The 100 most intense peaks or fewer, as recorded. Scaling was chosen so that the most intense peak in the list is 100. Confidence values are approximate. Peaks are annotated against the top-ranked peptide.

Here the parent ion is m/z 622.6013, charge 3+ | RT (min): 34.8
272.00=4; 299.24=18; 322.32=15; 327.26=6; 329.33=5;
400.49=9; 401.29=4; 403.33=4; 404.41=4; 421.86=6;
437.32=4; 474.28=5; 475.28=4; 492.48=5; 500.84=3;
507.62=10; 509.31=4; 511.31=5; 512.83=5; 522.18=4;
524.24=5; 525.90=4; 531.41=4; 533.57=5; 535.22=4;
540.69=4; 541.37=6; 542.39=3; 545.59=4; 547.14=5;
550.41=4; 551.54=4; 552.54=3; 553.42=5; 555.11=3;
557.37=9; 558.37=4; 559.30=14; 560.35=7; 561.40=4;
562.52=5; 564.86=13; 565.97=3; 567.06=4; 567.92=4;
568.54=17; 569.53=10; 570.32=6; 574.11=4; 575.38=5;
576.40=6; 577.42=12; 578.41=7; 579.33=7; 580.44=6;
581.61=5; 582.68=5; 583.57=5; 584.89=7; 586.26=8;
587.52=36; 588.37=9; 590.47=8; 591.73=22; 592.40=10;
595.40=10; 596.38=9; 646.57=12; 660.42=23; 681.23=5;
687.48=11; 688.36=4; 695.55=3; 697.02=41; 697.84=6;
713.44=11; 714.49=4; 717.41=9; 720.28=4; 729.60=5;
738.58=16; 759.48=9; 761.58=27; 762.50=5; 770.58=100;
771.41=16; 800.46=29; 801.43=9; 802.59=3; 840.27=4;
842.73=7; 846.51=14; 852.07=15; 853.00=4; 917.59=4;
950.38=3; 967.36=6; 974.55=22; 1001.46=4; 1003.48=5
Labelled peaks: y4 (404.41); y5 +H (541.37); y7 +GD (713.44); y8 +S (800.46); y10 2+ +NV (507.62); y11 2+ +D (564.86); y12 2+ +Y (646.57); y13 2+ +T (697.02); y14 2+ +M[+15.9949] (770.58); b2 +YY (327.26); b3 +M[+15.9949] (474.28); b4 +T (575.38); b7 +YDN (967.36); b9 2+ +VS (577.42); y14-H2O 2+ (761.58); a2 or y3-H2O (299.24); y15 3+ or b9-H2O 2+ (568.54); y7 13C (714.49); y8 13C (801.43)
What it could be:
1) YYM[+15.9949]TYDNVSGDHSGLK (0.99)
Molecular formula: C81H116N20O29S
Theoretical neutral mass: 1864.7938 Da
Source protein: Outer membrane protein H1 (oprH, Q88NM2)
Protein positions: 78-93
Protein's organism: Pseudomonas putida
Residues the ladder does not order: G10-D11, S13-K16

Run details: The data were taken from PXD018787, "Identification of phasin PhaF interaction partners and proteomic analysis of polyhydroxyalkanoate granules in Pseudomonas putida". Species of origin: Pseudomonas putida KT2440. Pull-down eluates or isolated PHA granules run briefly on SDS-PAGE, two gel slices trypsin-digested; nanoLC on Acclaim PepMap C18 (110 min gradient), LTQ-Orbitrap Velos positive mode, top-15 CID. The sample: strain: KT2440; material: PHA granules; medium: M63 nitrogen-limited minimal medium with 15 mM sodium octanoate; time: 24 hours; extract: sucrose gradient granule isolation. Proteins were proteolysed with trypsin. Tandem mass spectra were obtained on LTQ Orbitrap Velos by means of CID fragmentation. Expect fragment mass errors of up to 0.5 m/z.